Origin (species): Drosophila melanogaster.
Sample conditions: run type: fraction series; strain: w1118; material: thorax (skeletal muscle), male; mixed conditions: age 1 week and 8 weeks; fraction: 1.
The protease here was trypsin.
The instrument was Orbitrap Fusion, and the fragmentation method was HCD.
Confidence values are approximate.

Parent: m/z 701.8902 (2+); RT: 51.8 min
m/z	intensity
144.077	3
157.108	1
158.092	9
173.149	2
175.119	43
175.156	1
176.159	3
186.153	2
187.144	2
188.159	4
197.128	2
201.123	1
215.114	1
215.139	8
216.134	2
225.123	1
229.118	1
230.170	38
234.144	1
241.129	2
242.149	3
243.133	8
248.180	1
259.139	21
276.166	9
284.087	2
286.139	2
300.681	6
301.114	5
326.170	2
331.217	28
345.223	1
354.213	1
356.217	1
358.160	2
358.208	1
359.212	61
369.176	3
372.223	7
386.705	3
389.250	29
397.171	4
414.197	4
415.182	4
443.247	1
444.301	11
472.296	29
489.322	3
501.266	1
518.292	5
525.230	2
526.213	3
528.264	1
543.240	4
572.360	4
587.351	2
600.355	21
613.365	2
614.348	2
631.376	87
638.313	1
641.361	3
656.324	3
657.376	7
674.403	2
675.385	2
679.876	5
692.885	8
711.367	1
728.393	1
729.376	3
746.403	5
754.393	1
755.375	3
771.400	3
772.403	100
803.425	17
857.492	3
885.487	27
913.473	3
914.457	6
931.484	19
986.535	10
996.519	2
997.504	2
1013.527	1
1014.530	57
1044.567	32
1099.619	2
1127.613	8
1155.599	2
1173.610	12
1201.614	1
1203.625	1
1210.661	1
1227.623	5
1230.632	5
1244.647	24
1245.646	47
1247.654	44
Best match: (tmt)-EIQGDLEITR (high, 99%)
Mods: a TMT 6/10/11-plex tag on the N-terminus
Formula: C57[13C]4H104N15[15N]O21
Error: -0.6 ppm
Explained intensity: 77%
Neutral mass: 1401.766 Da
Stretches of unproven order: none
Explained peaks:
ion	m/z
y1-H2O	157.11
y1-NH3	158.09
y1	175.12
int. IT-CO	187.14
int. IT-H2O	197.13
int. DL-CO	201.12
int. IT	215.14
int. LE-H2O	225.12
int. DL	229.12
whole tag	230.17
int. IQ	242.15
int. LE	243.13
y2-NH3	259.14
y2	276.17
int. GDL	286.14
int. QGD	301.11
a1	331.22
int. LEI	356.22
int. DLE	358.16
b1	359.21
y3-NH3	372.22
y3	389.25
int. IQGD	414.20
int. GDLE	415.18
a2	444.30
b2	472.30
y4-NH3	501.27
y4	518.29
a3	572.36
b3	600.36
y5-H2O	613.37
y5-NH3	614.35
y5	631.38
b4	657.38
p-H2O++	692.89
y6-H2O	728.39
y6-NH3	729.38
y6	746.40
b5-H2O	754.39
b5-NH3	755.38
b5	772.40
y7	803.43
a6	857.49
b6	885.49
y8-H2O	913.47
y8-NH3	914.46
y8	931.48
a7	986.54
b7-H2O	996.52
b7-NH3	997.50
b7	1014.53
y9	1044.57
a8	1099.62
b8	1127.61
b9-H2O	1210.66